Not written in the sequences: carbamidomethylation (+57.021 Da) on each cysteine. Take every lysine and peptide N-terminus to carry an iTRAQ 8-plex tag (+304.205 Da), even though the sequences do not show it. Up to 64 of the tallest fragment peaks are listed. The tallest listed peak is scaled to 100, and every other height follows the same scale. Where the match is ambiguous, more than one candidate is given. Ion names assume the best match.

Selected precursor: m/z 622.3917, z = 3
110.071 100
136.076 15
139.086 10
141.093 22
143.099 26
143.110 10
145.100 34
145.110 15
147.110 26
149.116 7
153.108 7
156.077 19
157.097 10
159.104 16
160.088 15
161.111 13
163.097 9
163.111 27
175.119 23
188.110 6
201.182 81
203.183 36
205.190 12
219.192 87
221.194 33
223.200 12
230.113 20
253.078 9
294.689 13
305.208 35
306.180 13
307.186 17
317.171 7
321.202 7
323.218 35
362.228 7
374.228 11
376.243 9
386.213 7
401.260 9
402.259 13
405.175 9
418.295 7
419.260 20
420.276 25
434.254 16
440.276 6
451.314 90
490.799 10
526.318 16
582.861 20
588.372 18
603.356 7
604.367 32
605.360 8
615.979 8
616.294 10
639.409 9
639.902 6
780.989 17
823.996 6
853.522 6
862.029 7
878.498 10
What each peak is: 451.314 y1 +K, 294.689 y2++ +H, 376.243 b1 +A, 588.372 b3 +VP[Oxidation], 582.861 b6++ +KSG, 639.409 b7++ +L, 110.071 H immonium, 305.208 tag ion
ID: AVP[Oxidation]KSGLHK - about even, 40%

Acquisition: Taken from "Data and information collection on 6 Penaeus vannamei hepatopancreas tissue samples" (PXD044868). Source organism: Penaeus vannamei. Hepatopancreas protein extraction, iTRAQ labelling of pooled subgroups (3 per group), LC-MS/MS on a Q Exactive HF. Experimental condition: material: hepatopancreas; treatment: white spot syndrome virus infection; time: 12 h post infection. Digestion was done with trypsin. Acquisition instrument: Q Exactive HF.